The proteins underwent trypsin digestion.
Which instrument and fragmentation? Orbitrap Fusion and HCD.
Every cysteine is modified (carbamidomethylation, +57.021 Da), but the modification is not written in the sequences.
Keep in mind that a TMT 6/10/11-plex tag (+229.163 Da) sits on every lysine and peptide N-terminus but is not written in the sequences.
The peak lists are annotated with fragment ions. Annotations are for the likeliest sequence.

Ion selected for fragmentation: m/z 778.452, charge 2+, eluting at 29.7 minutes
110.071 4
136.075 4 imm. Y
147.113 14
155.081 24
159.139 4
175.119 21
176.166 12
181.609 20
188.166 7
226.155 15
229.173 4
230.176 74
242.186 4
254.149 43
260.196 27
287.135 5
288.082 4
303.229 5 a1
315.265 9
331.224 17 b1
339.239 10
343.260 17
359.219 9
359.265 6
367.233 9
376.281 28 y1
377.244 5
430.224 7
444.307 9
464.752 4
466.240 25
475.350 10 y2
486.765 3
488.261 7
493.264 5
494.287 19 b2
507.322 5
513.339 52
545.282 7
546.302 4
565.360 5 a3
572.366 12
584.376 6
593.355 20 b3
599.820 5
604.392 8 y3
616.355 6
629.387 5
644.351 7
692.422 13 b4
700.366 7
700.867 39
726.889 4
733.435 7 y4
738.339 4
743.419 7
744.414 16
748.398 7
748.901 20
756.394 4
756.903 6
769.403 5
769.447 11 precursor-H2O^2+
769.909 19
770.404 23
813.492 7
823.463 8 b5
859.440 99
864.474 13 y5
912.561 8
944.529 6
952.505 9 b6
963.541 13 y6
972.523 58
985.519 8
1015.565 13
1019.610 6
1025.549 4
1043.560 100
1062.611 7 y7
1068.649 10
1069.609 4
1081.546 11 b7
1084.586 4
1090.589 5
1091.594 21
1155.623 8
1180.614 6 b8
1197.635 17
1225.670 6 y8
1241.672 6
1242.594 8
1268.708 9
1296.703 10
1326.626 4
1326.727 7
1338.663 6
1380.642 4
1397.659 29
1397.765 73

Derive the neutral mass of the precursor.
1554.889 Da, from (m/z − 1.00728) × 2.

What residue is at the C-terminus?
Lysine, symbol K.

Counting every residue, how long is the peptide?
Residue count: 9.

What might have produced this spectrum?
TYVVMEEVK
Confidence: very strong, 99%

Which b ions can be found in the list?
b1, b2, b3, b4, b5, b6, b7 and b8.

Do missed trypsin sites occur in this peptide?
Missed sites: 0.